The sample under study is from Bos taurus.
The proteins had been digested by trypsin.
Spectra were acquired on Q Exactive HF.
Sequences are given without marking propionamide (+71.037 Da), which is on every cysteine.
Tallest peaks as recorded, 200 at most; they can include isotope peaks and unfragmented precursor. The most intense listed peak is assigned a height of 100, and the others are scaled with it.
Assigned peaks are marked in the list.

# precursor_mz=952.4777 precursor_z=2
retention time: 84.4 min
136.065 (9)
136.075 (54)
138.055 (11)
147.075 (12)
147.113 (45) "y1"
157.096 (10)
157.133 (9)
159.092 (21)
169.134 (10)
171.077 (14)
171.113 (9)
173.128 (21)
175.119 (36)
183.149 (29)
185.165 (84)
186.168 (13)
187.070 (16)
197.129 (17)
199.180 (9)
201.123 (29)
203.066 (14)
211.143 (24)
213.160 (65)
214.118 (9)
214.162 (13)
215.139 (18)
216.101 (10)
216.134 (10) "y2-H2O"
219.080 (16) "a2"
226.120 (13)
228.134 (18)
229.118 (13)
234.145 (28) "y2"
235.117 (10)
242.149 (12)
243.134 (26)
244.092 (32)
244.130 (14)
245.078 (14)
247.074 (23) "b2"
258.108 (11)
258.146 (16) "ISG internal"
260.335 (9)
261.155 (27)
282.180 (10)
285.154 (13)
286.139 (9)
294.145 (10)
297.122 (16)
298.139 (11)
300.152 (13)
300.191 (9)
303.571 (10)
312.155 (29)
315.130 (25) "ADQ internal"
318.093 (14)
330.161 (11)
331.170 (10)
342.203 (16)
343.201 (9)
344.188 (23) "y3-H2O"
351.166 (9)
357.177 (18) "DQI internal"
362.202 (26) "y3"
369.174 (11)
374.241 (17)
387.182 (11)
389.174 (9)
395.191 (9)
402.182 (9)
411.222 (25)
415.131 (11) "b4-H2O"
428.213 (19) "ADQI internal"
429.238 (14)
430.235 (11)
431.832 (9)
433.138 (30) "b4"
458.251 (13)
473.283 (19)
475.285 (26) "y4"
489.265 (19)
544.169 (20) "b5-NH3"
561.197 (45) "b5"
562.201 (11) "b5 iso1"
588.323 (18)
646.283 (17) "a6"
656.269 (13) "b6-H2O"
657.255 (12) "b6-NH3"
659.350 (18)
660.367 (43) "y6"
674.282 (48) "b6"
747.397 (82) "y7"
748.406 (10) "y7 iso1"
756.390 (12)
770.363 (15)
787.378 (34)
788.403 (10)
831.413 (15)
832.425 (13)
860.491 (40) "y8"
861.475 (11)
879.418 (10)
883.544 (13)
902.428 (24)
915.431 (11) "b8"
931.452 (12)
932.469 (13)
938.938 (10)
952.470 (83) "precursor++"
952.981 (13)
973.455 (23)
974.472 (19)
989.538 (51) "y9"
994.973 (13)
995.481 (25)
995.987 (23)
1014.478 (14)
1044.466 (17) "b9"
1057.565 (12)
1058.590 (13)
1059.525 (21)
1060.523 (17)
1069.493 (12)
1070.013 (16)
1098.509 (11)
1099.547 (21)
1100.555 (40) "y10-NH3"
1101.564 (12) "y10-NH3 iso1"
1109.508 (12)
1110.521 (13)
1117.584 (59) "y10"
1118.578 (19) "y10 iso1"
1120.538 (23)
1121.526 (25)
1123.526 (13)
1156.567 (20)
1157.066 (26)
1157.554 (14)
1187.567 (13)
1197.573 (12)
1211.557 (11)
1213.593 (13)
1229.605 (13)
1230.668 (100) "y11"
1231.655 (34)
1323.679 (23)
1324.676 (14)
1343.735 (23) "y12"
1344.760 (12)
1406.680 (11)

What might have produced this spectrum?
N[+0.9840]MADQIIQEISGQIQSK
Certainty: very strong

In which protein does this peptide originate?
Transketolase (TKT, Q6B855), residues 265 to 281.

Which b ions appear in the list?
b2, b4, b5, b6, b8 and b9.

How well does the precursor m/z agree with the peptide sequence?
Taking 952.4751 as the calculated m/z, the error equals +2.7 ppm.